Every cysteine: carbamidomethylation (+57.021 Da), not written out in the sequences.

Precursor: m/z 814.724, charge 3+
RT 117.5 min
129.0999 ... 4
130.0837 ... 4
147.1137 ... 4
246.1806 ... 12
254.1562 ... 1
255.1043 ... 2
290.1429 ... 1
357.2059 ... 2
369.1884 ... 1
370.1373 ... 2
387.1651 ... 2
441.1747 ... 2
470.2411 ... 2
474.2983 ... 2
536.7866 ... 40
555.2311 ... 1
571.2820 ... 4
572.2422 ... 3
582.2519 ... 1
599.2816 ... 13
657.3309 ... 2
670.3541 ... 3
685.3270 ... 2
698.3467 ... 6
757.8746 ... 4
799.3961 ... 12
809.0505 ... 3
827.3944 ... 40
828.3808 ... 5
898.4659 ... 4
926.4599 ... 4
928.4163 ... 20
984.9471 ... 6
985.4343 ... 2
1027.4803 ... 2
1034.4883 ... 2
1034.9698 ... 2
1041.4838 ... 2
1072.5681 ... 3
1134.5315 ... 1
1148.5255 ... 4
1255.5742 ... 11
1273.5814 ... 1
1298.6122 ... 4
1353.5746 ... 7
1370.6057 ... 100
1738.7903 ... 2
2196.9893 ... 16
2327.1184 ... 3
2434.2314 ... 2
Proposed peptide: DRDANIQDVNNDPRDTEVEVK, probability 99%
Elemental formula: C98H160N32O41
Matched intensity: 74%
Bonds covered: 13 of 20
Stretches of unproven order: R2-D3, A4-N5, Q7-D8, P13-D15, T16-E17
Matched peaks: 130.0837 is y1-NH3 | 147.1137 is y1 | 246.1806 is y2 | 255.1043 is b2-NH3 | 369.1884 is internal-DPR | 370.1373 is b3-NH3 | 387.1651 is b3 | 441.1747 is b4-NH3 | 470.2411 is internal-PRDT | 474.2983 is y4 | 536.7866 is y9^2 | 572.2422 is b5 | 599.2816 is internal-PRDTE | 657.3309 is a6 | 685.3270 is b6 | 698.3467 is internal-PRDTEV | 757.8746 is y13^2 | 809.0505 is prec-NH3^3 | 928.4163 is b8 | 984.9471 is b17^2 | 1027.4803 is b9 | 1034.4883 is b18^2 | 1072.5681 is y9 | 1148.5255 is b20^2 | 1255.5742 is b11 | 1353.5746 is b12-NH3 | 1370.6057 is b12 | 1738.7903 is b15 | 2196.9893 is b19 | 2327.1184 is y20

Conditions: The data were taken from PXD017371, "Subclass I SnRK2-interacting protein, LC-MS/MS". The sample under study is from Arabidopsis thaliana. Proteins were subjected to digestion with trypsin. Acquisition instrument: TripleTOF 5600.